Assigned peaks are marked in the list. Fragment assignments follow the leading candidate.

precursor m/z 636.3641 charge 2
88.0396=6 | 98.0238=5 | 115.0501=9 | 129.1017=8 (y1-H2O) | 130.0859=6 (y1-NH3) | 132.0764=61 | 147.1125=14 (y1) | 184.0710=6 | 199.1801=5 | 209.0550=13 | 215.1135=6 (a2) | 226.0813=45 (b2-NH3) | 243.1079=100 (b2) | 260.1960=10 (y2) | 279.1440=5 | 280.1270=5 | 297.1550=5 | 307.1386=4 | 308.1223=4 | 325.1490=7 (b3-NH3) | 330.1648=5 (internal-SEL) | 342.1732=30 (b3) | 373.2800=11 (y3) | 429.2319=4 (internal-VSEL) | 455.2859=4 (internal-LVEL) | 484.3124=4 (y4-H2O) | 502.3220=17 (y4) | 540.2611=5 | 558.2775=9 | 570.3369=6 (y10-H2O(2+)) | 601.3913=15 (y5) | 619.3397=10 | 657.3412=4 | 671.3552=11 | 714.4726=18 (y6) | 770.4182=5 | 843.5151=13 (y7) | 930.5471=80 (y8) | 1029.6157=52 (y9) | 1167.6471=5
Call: NQVSELVELLK
Confidence: very high
Modifications: none
Elemental formula: C56H98N14O19
Calculated monoisotopic mass: 1270.7133 Da
Mass error: +0.3 ppm
Explained intensity: 72%
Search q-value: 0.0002
Neutral mass: 1270.714 Da
Order not shown by the fragments: N1-Q2

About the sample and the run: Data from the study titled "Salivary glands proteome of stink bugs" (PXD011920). Sample conditions: material: salivary glands (mature females); extract: soluble protein, trypsin digest. Proteins were proteolysed with trypsin. The instrument in this experiment was Q Exactive Plus.